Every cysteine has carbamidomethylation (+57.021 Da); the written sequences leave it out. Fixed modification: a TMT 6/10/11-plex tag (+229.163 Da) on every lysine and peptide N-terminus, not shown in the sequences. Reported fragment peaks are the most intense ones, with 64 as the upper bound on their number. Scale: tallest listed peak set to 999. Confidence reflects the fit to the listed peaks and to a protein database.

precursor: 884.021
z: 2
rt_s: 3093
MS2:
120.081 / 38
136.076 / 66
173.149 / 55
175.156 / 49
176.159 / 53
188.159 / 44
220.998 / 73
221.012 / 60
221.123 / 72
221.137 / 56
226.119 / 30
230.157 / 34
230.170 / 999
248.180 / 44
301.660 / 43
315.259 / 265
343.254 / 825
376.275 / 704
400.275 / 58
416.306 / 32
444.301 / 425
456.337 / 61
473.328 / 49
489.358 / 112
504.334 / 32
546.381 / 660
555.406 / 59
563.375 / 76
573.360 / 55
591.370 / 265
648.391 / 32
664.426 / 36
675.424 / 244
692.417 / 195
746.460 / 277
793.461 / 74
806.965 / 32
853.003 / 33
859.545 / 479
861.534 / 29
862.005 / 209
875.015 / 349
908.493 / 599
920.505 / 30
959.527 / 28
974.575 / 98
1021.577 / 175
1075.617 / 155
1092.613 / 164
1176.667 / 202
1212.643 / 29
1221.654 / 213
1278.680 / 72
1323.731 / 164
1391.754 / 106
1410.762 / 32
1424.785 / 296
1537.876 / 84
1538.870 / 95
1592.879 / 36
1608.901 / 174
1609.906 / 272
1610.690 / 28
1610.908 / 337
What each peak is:
376.275	y1 +K
489.358	y2 +L
546.381	y3 +G
675.424	y4 +E
746.460	y5 +A
859.545	y6 +L
974.575	y7 +D
1075.617	y8 +T
1176.667	y9 +T
1323.731	y10 +F
1424.785	y11 +T
343.254	b1 +L
444.301	b2 +T
591.370	b3 +F
692.417	b4 +T
793.461	b5 +T
908.493	b6 +D
1021.577	b7 +L
1092.613	b8 +A
1221.654	b9 +E
1278.680	b10 +G
1391.754	b11 +L
573.360	b3-H2O
315.259	a1
416.306	a2
563.375	a3
664.426	a4
875.015	p-H2O++
120.081	Imm-F
230.170	cleaved tag
Rank 1: LTFTTDLAEGLK
Match confidence: near certain
Molecular formula: C75[13C]8H137N15[15N]2O24 | Monoisotopic mass: 1766.0231 Da | Bonds covered: 11 of 11 | From protein: UDP-glucose 6-dehydrogenase (DQK91_06730, A0A6P1ZMD2) | Precursor neutral mass: 1766.027 Da

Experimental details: Taxon: Oceanidesulfovibrio marinus. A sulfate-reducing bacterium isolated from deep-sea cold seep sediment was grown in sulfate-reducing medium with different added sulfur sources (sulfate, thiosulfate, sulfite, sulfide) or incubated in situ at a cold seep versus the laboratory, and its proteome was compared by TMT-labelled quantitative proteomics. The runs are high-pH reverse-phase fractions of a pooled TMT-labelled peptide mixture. Recorded for this sample: run type: fraction series; strain: CS1; material: cells. Digestion: trypsin. Data were collected with HCD fragmentation on Q Exactive Plus.